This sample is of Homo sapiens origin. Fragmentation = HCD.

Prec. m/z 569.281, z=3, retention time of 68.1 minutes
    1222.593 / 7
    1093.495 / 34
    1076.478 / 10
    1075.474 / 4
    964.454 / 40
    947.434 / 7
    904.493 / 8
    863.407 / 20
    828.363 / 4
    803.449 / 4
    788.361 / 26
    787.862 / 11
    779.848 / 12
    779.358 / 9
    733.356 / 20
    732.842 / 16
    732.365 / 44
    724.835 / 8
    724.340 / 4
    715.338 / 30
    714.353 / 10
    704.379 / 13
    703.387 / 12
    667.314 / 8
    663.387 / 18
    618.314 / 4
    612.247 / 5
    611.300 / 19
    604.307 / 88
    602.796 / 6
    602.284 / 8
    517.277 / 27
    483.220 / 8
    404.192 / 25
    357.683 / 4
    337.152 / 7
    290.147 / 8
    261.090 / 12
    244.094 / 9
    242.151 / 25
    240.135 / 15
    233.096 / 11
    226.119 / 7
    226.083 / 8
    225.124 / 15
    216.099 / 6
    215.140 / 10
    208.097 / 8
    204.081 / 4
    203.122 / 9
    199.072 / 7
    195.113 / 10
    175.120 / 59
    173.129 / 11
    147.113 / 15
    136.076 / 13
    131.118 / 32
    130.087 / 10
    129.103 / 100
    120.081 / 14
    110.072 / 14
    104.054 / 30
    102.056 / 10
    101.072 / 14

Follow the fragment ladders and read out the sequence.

Precursor m/z 569.281 at 3+ works out to 1704.821 Da neutral mass.

The y series is read from the C-terminus and starts from water plus a proton (19.018):
y1 175.120: +156.102 = R
y2 290.147: +115.027 = D
y3 404.192: +114.045 = N
y4 517.277: +113.085 = L/I
y5 604.307: +87.030 = S
y6 732.365: +128.058 = Q
y7 863.407: +131.042 = M
y8 964.454: +101.047 = T
y9 1093.495: +129.041 = E
Delta (MH+ - last y): 612.33 = residues left unassigned

These singly charged ions give only part of the sequence: <612.33>ETMQSLNDR. L = Leu or Ile.

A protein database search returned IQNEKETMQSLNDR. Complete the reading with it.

Gap 612.33 -> IQNEK (612.323)
Peptide mass: 1704.810 Da (calculated).

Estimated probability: 99%
Fragment matches: y1 +R = 175.120, y2 +D = 290.147, y3 +N = 404.192, y4 +L = 517.277, y5 +S = 604.307, y6 +Q = 732.365, y7 +M = 863.407, y8 +T = 964.454, y9 +E = 1093.495, y10 2+ +K = 611.300, y12 2+ +NE = 732.842, b2 +IQ = 242.151, y6-H2O = 714.353, y6-NH3 = 715.338, y6-H2O 2+ = 357.683, y8-NH3 = 947.434, y9-NH3 = 1076.478, y11-NH3 2+ = 667.314, y13-H2O 2+ = 787.862, y13-NH3 2+ = 788.361, b2-NH3 = 225.124, internal QS = 216.099, internal NE-H2O = 226.083, internal TM = 233.096, internal NE = 244.094, immonium Q = 101.072, immonium E = 102.056, immonium M = 104.054